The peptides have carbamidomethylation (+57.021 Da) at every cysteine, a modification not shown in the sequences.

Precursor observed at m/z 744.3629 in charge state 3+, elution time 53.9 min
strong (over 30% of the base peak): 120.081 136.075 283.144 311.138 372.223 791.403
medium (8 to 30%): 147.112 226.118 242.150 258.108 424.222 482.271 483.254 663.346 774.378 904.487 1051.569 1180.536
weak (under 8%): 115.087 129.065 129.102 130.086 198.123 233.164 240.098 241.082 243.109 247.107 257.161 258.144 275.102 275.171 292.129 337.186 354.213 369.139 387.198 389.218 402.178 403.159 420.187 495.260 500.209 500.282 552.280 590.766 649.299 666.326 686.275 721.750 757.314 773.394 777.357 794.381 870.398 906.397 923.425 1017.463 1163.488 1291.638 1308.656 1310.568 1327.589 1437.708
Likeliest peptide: FYLAGNQEQEFLQYQPQK, confident
PTMs: none
Chemical formula: C103H147N25O31
Precursor error: -1.2 ppm
Intensity explained: 88%
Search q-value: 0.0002
Protein: Glycinin G3 (GY3, P11828)
Position in protein: 179-196
Order not fixed by the main ion series: F1-Y2, Q9-E10
What each peak is: 372.223: y3, 120.081: F immonium, 283.144: a2, 311.138: b2, 136.075: Y immonium, 791.403: y6, 663.346: y5, 904.487: y7, 226.118: internal-QP, 424.222: b3, 483.254: y4-NH3, 774.378: y6-NH3, 1180.536: b10, 147.112: y1, 258.108: internal-QE, 482.271: y4-H2O, 242.150: internal-LQ, 292.129: internal-QY, 923.425: b8, 495.260: b4, 500.282: y4, 130.086: y1-NH3, 794.381: b7, 1308.656: y10, 275.171: y2, 258.144: y2-NH3, 777.357: b7-NH3, 240.098: internal-QE-H2O, 1327.589: b11, 500.209: internal-NQEQ, 354.213: y3-H2O, 666.326: b6, 129.065: internal-AG, 389.218: internal-FLQ, 129.102: y1-H2O, 243.109: internal-NQ, 198.123: internal-QP-CO, 906.397: b8-NH3, 257.161: y2-H2O, 552.280: b5, 420.187: internal-QYQ, 1291.638: y10-NH3, 1310.568: b11-NH3, 1437.708: y11, 649.299: b6-NH3

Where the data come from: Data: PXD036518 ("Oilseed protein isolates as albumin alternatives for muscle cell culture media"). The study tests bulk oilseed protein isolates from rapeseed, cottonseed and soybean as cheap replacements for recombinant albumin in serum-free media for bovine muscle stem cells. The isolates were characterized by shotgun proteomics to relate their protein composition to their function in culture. Sample details: organism: Glycine max; material: soybean protein isolate; extract: alkaline extraction, acid precipitation, soluble at pH 7.2, ultrafiltration 3 kDa. Proteins were subjected to digestion with trypsin. Mass spectrometer Orbitrap Exploris 480, fragmentation HCD.